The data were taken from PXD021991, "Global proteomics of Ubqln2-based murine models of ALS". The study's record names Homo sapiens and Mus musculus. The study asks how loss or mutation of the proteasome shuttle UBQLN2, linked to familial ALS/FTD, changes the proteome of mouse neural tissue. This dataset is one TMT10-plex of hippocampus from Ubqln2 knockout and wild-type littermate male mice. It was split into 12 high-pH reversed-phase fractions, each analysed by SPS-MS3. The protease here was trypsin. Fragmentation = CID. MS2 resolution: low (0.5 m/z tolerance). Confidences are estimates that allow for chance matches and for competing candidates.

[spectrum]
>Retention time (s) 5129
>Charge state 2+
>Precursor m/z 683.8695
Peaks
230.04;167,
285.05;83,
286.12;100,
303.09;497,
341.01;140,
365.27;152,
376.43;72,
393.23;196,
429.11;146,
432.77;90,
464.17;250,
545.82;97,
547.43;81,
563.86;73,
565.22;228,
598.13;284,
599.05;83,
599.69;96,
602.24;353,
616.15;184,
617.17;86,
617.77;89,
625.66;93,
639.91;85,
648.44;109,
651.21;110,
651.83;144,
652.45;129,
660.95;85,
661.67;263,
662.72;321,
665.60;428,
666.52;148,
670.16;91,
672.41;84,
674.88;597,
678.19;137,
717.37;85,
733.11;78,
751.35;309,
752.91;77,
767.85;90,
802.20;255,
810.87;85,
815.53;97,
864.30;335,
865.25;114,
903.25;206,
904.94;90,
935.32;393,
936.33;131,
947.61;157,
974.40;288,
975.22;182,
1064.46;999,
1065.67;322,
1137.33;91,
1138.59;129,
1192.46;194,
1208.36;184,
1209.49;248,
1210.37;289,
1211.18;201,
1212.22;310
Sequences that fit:
- (+229.16)-YATWLAEQR (confidence 99%)
Calculated monoisotopic mass: 1365.7244 Da
Matched intensity: 48%
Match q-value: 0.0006
Measured neutral mass: 1365.724 Da
Order taken from the database: none
Annotated peaks: {"y2-H2O": 285.05, "y2-NH3": 286.12, "y2": 303.09, "a1": 365.27, "b1": 393.23, "b2": 464.17, "b3": 565.22, "y5": 616.15, "y5 iso1": 617.17, "parent-H2O++": 674.88, "b4-H2O": 733.11, "b4": 751.35, "y6": 802.20, "b5": 864.30, "b5 iso1": 865.25, "y7": 903.25, "b6": 935.32, "b6 iso1": 936.33, "y8": 974.40, "y8 iso1": 975.22, "b7": 1064.46, "b8": 1192.46}